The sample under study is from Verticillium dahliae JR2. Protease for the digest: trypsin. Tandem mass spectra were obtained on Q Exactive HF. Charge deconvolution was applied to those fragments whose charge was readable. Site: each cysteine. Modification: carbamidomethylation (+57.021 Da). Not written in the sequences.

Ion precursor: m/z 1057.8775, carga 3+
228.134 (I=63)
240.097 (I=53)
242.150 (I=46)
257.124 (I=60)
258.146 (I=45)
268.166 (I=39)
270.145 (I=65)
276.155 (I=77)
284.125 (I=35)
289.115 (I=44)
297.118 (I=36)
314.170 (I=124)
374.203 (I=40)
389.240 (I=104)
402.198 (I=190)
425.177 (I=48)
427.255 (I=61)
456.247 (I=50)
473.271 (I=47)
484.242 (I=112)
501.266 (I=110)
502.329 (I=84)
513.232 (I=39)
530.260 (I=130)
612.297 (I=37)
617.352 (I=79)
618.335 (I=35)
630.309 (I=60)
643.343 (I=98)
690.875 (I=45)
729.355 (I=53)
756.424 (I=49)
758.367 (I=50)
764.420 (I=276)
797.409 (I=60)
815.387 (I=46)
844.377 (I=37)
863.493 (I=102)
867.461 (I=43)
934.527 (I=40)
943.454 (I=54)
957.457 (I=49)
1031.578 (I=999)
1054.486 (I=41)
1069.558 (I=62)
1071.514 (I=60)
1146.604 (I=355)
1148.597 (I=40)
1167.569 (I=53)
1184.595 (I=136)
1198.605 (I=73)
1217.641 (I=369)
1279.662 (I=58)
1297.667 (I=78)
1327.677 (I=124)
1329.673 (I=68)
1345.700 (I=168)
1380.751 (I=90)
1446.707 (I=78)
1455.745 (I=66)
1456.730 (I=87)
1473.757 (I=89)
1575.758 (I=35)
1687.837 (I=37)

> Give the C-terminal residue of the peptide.
Lysine (K)

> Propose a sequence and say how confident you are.
SSLNVEGQQQLLSSNLQQADPAVFDIIEK
Assignment confidence: 99%
Could also be: -

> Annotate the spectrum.
ion	m/z
y9	1031.578
y11	1217.641
y10	1146.604
y6	764.420
b4	402.198
y12	1345.700
b11	1184.595
internal PAVFD	530.260
y12-H2O	1327.677
b5-NH3	484.242
b5	501.266
y3	389.240
y7	863.493
internal PAVFDI	643.343
y13	1473.757
y13-NH3	1456.730
y4	502.329
y5	617.352
b12	1297.667
y2	276.155
y13-H2O	1455.745
b3-H2O	270.145
internal LN	228.134
internal QQ	257.124
b6	630.309
b10	1071.514
b12-H2O	1279.662
b9	943.454
b11-NH3	1167.569
internal LNVE	456.247
a5	473.271
b8	815.387
internal QL	242.150
y2-H2O	258.146
internal SSN	289.115
b10-NH3	1054.486
y8	934.527
y6-NH3++	374.203
internal PAV	268.166
b6-H2O	612.297
internal ADP	284.125

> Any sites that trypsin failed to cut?
It has none.